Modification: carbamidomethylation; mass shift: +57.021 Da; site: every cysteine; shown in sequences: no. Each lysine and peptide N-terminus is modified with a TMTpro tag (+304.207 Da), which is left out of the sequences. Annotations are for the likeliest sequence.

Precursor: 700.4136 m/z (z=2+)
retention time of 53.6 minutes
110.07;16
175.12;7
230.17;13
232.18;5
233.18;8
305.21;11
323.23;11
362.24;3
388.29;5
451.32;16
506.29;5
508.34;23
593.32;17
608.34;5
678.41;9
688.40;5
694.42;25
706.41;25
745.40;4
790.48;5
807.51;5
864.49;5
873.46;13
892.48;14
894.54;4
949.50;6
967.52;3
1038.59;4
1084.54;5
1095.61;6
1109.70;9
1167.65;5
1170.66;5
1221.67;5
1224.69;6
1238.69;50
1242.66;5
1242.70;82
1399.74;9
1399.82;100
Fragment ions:
451.32	y1 +K
508.34	y2 +G
694.42	y3 +W
807.51	y4 +I
894.54	y5 +S
1038.59	y7 +GS
362.24	b1 +G
506.29	b3 +GS
593.32	b4 +S
706.41	b5 +I
892.48	b6 +W
949.50	b7 +G
790.48	y4-NH3
688.40	b5-H2O
678.41	a5
864.49	a6
1399.82	precursor
305.21	cleaved tag
Top candidate: GGSSIWGK
Confidence: 0.99
PTMs: only the fixed ones
Chemical formula: C51[13C]14H104N12[15N]4O17
Calculated monoisotopic mass: 1398.8116 Da
Backbone bonds with an ion: 6 of 7
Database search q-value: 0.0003
Protein match: Peptidyl-prolyl cis-trans isomerase-like 3 (Ppil3, Q812D3)
Position in protein: 62-69
Taxon: Rattus norvegicus
Stretches of unproven order: G2-S3

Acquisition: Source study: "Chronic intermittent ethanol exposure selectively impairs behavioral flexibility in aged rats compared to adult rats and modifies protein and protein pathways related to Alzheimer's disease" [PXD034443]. Species of origin: Rattus norvegicus. Recorded for this sample: material: hippocampus; time: aged (70 weeks old at start); tmt mix: ethanol gavage and water gavage rats; fraction: 15. Enzymatic digestion was performed using trypsin. The measurements were made on Q Exactive HF.